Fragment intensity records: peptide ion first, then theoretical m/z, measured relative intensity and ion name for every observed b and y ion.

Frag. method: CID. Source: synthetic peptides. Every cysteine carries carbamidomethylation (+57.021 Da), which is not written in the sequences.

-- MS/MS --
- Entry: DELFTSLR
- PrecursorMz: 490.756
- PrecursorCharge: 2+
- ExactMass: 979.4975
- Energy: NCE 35
# mass | I [%] | assignment
175.119 | 2 | y1
245.077 | 67 | b2
288.203 | 5 | y2
312.179 | 3 | y5(2+)
358.161 | 57 | b3
368.721 | 6 | y6(2+)
375.235 | 18 | y3
433.243 | 2 | y7(2+)
476.283 | 65 | y4
505.229 | 28 | b4
606.277 | 11 | b5
623.351 | 100 | y5
693.309 | 2 | b6
736.435 | 70 | y6
806.393 | 1 | b7

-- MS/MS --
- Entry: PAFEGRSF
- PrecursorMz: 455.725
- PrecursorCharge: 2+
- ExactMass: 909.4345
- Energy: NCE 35
# mass | I [%] | assignment
166.086 | 6 | y1
169.097 | 32 | b2
253.118 | 2 | y2
316.166 | 12 | b3
329.669 | 2 | b6(2+)
371.680 | 5 | y6(2+)
373.185 | 8 | b7(2+)
407.198 | 2 | y7(2+)
409.219 | 3 | y3
445.208 | 15 | b4
466.241 | 34 | y4
595.283 | 36 | y5
658.331 | 2 | b6
742.352 | 100 | y6
745.363 | 3 | b7
813.389 | 24 | y7

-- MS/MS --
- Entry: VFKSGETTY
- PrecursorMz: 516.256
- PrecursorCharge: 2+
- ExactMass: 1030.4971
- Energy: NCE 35
# mass | I [%] | assignment
182.081 | 16 | y1
247.144 | 25 | b2
283.129 | 12 | y2
375.239 | 10 | b3
384.177 | 7 | y3
425.719 | 11 | b8(2+)
462.271 | 3 | b4
466.722 | 3 | y8(2+)
519.293 | 2 | b5
570.241 | 2 | y5
648.335 | 17 | b6
657.273 | 27 | y6
749.383 | 17 | b7
785.368 | 100 | y7
850.430 | 44 | b8
932.436 | 16 | y8

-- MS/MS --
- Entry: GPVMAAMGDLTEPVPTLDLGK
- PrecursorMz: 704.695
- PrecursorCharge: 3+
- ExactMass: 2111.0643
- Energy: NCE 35
# mass | I [%] | assignment
216.626 | 2 | y4(2+)
254.150 | 4 | b3
317.218 | 8 | y3
372.219 | 10 | y7(2+)
385.190 | 12 | b4
432.245 | 10 | y4
456.228 | 24 | b5
470.279 | 57 | y9(2+)
527.265 | 25 | b6
534.800 | 8 | y10(2+)
545.329 | 4 | y5
585.324 | 8 | y11(2+)
641.866 | 8 | y12(2+)
646.377 | 8 | y6
658.305 | 51 | b7
715.327 | 6 | b8
727.891 | 22 | y14(2+)
743.430 | 88 | y7
793.411 | 20 | y15(2+)
828.929 | 22 | y16(2+)
830.354 | 12 | b9
842.498 | 12 | y8
864.448 | 24 | y17(2+)
929.968 | 27 | y18(2+)
939.551 | 100 | y9
943.438 | 25 | b10
979.502 | 12 | y19(2+)
1028.029 | 8 | y20(2+)
1044.485 | 22 | b11
1068.594 | 6 | y10
1169.641 | 2 | y11
1173.528 | 98 | b12
1369.649 | 20 | b14

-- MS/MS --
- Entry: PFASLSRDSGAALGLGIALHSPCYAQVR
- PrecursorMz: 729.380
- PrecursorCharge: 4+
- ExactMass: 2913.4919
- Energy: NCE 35
# mass | I [%] | assignment
245.128 | 3 | b2
316.166 | 3 | b3
398.692 | 1 | y6(2+)
402.246 | 2 | y3
403.198 | 1 | b4
447.219 | 3 | y7(2+)
473.283 | 2 | y4
481.241 | 2 | b9(2+)
490.735 | 4 | y8(2+)
491.254 | 3 | y13(3+)
509.751 | 2 | b10(2+)
516.282 | 2 | b5
528.949 | 2 | y14(3+)
545.270 | 12 | b11(2+)
547.956 | 1 | y15(3+)
559.264 | 11 | y9(2+)
580.788 | 37 | b12(2+)
585.651 | 4 | y16(3+)
603.314 | 2 | b6
609.330 | 12 | y17(3+)
615.806 | 21 | y10(2+)
636.346 | 5 | y5
637.330 | 31 | b13(2+)
645.686 | 3 | b20(3+)
651.325 | 9 | y11(2+)
652.016 | 14 | y19(3+)
665.841 | 38 | b14(2+)
674.697 | 3 | b21(3+)
681.026 | 2 | y20(3+)
707.048 | 5 | b22(3+)
707.867 | 32 | y12(2+)
719.369 | 3 | y21(3+)
722.383 | 2 | b15(2+)
736.377 | 32 | y13(2+)
750.894 | 16 | b16(2+)
759.415 | 3 | b7
760.392 | 3 | b23(3+)
771.402 | 3 | y22(3+)
792.919 | 26 | y14(2+)
796.377 | 3 | y6
800.413 | 15 | y23(3+)
807.436 | 7 | b17(2+)
814.746 | 2 | b24(3+)
821.430 | 100 | y15(2+)
838.425 | 10 | b25(3+)
842.954 | 8 | b18(2+)
867.118 | 22 | y25(3+)
874.442 | 4 | b8
877.972 | 25 | y16(2+)
881.111 | 4 | b26(3+)
890.798 | 100 | y26(3+)
893.430 | 22 | y7
899.497 | 8 | b19(2+)
913.491 | 6 | y17(2+)
914.134 | 10 | b27(3+)
939.820 | 22 | y27(3+)
949.009 | 2 | y18(2+)
961.474 | 2 | b9
968.026 | 7 | b20(2+)
977.520 | 2 | y19(2+)
980.462 | 18 | y8
1011.542 | 5 | b21(2+)
1018.495 | 2 | b10
1021.036 | 4 | y20(2+)
1078.549 | 1 | y21(2+)
1089.532 | 3 | b11
1117.521 | 7 | y9
1160.569 | 8 | b12
1230.605 | 2 | y10
1273.654 | 1 | b13
1330.675 | 2 | b14

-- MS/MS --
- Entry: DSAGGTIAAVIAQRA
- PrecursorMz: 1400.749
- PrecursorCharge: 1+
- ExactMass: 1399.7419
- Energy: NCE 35
# mass | I [%] | assignment
912.562 | 2 | y9
1127.653 | 2 | y12
1198.690 | 2 | y13
1285.722 | 100 | y14
1311.702 | 6 | b14

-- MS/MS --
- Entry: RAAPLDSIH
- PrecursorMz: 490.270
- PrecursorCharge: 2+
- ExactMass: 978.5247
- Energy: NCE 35
# mass | I [%] | assignment
156.077 | 44 | y1
269.161 | 4 | y2
299.183 | 3 | b3
356.193 | 22 | y3
396.235 | 1 | b4
412.219 | 3 | y8(2+)
412.735 | 5 | b8(2+)
471.220 | 3 | y4
509.319 | 4 | b5
624.346 | 34 | b6
681.357 | 3 | y6
711.378 | 13 | b7
823.431 | 3 | y8
824.462 | 100 | b8

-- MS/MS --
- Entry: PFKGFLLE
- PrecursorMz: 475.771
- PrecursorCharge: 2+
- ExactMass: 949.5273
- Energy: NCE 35
# mass | I [%] | assignment
148.060 | 22 | y1
245.128 | 12 | b2
261.145 | 40 | y2
345.702 | 6 | b6(2+)
373.223 | 10 | b3
374.229 | 10 | y3
402.244 | 100 | b7(2+)
430.245 | 8 | b4
577.313 | 16 | b5
578.318 | 8 | y5
690.397 | 58 | b6
706.413 | 42 | y6
803.481 | 78 | b7
853.482 | 22 | y7

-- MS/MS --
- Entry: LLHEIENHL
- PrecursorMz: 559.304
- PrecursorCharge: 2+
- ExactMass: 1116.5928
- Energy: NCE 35
# mass | I [%] | assignment
227.175 | 1 | b2
269.161 | 2 | y2
364.234 | 10 | b3
383.204 | 4 | y3
446.220 | 100 | y7(2+)
493.277 | 22 | b4
502.762 | 18 | y8(2+)
512.246 | 4 | y4
606.361 | 4 | b5
625.330 | 11 | y5
735.404 | 4 | b6
754.373 | 15 | y6
849.446 | 3 | b7
891.432 | 8 | y7

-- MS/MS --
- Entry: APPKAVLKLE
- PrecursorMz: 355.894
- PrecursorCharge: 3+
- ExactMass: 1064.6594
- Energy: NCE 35
# mass | I [%] | assignment
169.097 | 6 | b2
282.679 | 1 | b6(2+)
449.292 | 100 | y8(2+)
497.818 | 13 | y9(2+)
502.324 | 3 | y4
672.429 | 2 | y6